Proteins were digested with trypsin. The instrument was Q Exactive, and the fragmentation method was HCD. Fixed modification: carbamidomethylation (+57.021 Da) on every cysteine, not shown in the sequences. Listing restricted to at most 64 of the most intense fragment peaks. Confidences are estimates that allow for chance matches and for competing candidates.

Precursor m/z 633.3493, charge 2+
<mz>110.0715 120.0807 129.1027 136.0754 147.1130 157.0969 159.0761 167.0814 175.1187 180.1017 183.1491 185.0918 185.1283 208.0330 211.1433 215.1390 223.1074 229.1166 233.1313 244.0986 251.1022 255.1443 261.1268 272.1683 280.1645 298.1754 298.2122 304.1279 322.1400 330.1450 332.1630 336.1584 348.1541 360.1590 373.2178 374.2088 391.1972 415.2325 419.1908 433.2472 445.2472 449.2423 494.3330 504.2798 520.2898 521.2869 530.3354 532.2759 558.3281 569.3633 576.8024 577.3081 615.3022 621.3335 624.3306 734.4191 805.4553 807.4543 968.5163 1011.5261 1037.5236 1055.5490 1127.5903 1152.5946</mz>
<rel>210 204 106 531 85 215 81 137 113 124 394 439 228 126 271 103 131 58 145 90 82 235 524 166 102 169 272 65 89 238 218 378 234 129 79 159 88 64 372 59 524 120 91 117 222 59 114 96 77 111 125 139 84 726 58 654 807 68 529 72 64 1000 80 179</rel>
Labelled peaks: 175.1187: y1, 272.1683: y2, 373.2178: y3, 520.2898: y4, 621.3335: y5, 734.4191: y6, 805.4553: y7, 968.5163: y8, 1055.5490: y9, 1152.5946: y10, 576.8024: y10(2+), 211.1433: b2, 298.1754: b3, 532.2759: b5, 255.1443: y2-NH3, 280.1645: b3-H2O, 183.1491: a2, 504.2798: a5, 157.0969: int(PS-CO), 167.0814: int(PS-H2O), 185.0918: int(PS), 185.1283: int(AL), 215.1390: int(LT), 223.1074: int(SY-CO), 251.1022: int(SY), 304.1279: int(SYA-H2O), 322.1400: int(SYA), 330.1450: int(PSY-H2O), 348.1541: int(PSY), 419.1908: int(PSYA), 120.0807: immonium F, 136.0754: immonium Y, 577.3081: y10(2+)+i
Peptide: LPSYALTFTPR - 99%
Mods: none
Theoretical neutral mass: 1264.6816 Da
Share of listed intensity explained: 67%
Bond coverage: 10 of 10
Observed mass: 1264.684 Da
Residues the ladder does not order: none